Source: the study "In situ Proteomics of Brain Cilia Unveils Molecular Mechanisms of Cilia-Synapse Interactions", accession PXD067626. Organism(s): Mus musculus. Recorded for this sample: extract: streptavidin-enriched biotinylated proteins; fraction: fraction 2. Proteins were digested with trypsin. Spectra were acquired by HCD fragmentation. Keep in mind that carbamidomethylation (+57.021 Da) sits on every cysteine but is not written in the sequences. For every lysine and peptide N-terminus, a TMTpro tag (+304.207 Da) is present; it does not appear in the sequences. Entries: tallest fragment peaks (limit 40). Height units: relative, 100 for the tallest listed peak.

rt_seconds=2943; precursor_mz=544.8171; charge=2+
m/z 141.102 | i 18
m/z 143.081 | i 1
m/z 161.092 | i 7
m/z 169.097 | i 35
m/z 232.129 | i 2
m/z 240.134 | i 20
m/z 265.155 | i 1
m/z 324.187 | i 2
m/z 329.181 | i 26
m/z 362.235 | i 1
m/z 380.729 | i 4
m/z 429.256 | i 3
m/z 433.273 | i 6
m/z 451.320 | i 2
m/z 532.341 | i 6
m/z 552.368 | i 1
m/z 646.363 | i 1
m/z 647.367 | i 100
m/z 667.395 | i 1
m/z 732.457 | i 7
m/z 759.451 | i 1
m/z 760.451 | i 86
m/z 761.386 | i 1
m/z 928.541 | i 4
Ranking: {"GAVDIPAAA": "99%"}
Modified residues: only the fixed ones
Matched intensity: 95%
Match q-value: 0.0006
Residues whose order the peaks leave open: none
Interpreted peaks: 141.102 -> int(PA-CO) | 143.081 -> y2-H2O+ | 161.092 -> y2+ | 169.097 -> int(PA) | 232.129 -> y3+ | 240.134 -> int(PAA) | 329.181 -> y4+ | 362.235 -> b1+ | 433.273 -> b2+ | 532.341 -> b3+ | 647.367 -> b4+ | 732.457 -> a5+ | 760.451 -> b5+ | 928.541 -> b7+